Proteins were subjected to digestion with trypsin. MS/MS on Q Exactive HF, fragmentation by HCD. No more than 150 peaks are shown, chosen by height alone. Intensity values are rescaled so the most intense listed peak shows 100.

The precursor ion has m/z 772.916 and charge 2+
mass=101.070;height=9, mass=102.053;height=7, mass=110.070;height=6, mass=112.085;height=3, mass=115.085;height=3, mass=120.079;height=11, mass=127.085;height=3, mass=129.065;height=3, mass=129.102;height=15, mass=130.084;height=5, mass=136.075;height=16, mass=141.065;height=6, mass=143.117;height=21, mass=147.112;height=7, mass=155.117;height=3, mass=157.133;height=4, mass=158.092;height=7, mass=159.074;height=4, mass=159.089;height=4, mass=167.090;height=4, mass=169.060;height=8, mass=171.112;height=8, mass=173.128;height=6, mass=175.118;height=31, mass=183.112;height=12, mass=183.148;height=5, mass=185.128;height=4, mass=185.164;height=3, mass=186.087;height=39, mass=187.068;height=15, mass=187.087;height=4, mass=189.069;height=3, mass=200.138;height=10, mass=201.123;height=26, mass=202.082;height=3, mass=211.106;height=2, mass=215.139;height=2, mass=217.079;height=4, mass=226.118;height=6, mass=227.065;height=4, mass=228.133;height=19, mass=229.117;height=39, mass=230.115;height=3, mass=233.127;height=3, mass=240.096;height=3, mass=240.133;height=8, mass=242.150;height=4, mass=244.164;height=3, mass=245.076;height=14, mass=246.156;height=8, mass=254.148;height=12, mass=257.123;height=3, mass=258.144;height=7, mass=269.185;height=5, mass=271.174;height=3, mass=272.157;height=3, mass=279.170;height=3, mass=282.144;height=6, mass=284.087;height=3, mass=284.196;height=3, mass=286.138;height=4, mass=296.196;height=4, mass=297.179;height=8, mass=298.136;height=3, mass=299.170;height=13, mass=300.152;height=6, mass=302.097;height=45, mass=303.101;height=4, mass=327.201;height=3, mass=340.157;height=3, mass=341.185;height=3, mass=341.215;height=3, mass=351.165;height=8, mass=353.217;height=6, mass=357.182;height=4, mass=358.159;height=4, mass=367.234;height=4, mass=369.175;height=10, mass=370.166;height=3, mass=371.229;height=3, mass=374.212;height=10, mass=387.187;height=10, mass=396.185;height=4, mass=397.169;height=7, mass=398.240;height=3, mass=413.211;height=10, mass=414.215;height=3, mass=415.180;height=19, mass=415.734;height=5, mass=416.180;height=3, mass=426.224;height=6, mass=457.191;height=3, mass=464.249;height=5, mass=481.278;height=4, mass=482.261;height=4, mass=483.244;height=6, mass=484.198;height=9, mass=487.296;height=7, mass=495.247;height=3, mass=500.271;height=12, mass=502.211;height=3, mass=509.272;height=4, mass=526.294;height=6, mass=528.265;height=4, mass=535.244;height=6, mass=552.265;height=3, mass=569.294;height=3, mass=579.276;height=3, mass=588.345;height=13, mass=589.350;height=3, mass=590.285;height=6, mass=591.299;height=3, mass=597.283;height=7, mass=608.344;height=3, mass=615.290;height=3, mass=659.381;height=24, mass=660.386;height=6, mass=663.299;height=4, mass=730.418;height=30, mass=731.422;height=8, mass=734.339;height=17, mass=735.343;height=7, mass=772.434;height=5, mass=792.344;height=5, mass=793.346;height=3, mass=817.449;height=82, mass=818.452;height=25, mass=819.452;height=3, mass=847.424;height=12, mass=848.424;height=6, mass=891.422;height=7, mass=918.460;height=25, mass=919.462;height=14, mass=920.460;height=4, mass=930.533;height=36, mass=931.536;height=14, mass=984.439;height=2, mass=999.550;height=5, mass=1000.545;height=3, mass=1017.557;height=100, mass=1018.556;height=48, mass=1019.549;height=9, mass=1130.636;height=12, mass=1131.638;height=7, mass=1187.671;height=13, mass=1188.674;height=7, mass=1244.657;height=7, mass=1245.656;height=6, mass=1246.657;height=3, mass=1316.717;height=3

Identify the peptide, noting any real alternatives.
LDEGLSLSAATLQAR (0.99)

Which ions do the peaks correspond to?
immonium Q (101.070) | immonium E (102.053) | immonium R-NH3 (112.085) | int(GL-CO) (143.117) | y1-NH3 (158.092) | int(EG-H2O) (169.060) | int(GL) (171.112) | y1 (175.118) | int(EG) (187.068) | a2 (201.123) | b2-H2O (211.106) | int(TL) (215.139) | int(DE-CO) (217.079) | int(DE-H2O) (227.065) | b2 (229.117) | int(GLS-H2O) (240.133) | int(LQ) (242.150) | int(DE) (245.076) | y2 (246.156) | int(LSA-H2O) (254.148) | int(GLS) (258.144) | int(LSA) (272.157) | int(EGL-H2O) (282.144) | int(DEG-H2O) (284.087) | int(EGL) (300.152) | int(DEG) (302.097) | int(DEG)+i (303.101) | y3-NH3 (357.182) | b3 (358.159) | int(GLSL) (371.229) | y3 (374.212) | a4 (387.187) | b4-H2O (397.169) | b4 (415.180) | b4+i (416.180) | y4 (487.296) | a5 (500.271) | b5 (528.265) | y5 (588.345) | y5+i (589.350) | b6-H2O (597.283) | b6 (615.290) | y6 (659.381) | y6+i (660.386) | y7 (730.418) | y7+i (731.422) | y8 (817.449) | y8+i (818.452) | y8+2i (819.452) | y9 (930.533) | y9+i (931.536) | y10-H2O (999.550) | y10-H2O+i (1000.545) | y10 (1017.557) | y10+i (1018.556) | y11 (1130.636) | y11+i (1131.638) | y12 (1187.671) | y12+i (1188.674) | y13 (1316.717)

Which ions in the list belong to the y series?
y1, y2, y3, y4, y5, y6, y7, y8, y9, y10, y11, y12 and y13.

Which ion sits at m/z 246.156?
The ion observed at m/z 246.156 is y2. It represents the last 2 residues (AR), charge 1+.

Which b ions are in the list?
b2, b3, b4, b5 and b6.

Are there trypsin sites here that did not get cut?
No.